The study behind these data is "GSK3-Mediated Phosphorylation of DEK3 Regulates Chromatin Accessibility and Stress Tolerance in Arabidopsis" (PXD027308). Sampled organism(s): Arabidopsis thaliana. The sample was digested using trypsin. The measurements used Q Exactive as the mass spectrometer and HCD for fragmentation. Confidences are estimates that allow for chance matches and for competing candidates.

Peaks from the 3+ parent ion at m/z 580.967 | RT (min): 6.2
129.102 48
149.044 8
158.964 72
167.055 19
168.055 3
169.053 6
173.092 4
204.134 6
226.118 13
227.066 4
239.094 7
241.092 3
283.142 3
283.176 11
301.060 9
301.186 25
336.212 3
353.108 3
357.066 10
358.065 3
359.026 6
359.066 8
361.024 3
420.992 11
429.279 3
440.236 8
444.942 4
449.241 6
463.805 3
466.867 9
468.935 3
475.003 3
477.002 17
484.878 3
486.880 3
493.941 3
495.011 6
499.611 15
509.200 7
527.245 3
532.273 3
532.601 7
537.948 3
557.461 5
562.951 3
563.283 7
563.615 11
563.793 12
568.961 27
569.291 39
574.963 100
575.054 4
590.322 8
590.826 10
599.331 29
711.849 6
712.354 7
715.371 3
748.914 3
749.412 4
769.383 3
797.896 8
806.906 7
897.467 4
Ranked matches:
* EDNKKPGKEDGNKPGK, 0.80
* EDGNKPGKEDNKKPGK, 0.20
Peak labels (top candidate):
mz,ion
204.134,y2
301.186,y3
429.279,y4
715.371,y7
563.793,y11++
748.914,y14++
499.611,y14+++
537.948,y15+++
712.354,b6
769.383,b7
897.467,b8
449.241,b8++
797.896,b15++
129.102,y1-H2O
283.176,y3-H2O
227.066,b2-H2O
440.236,b8-H2O++
711.849,b13-H2O++
574.963,prec-H2O+++
527.245,internal PGKED
749.412,y14++ 13C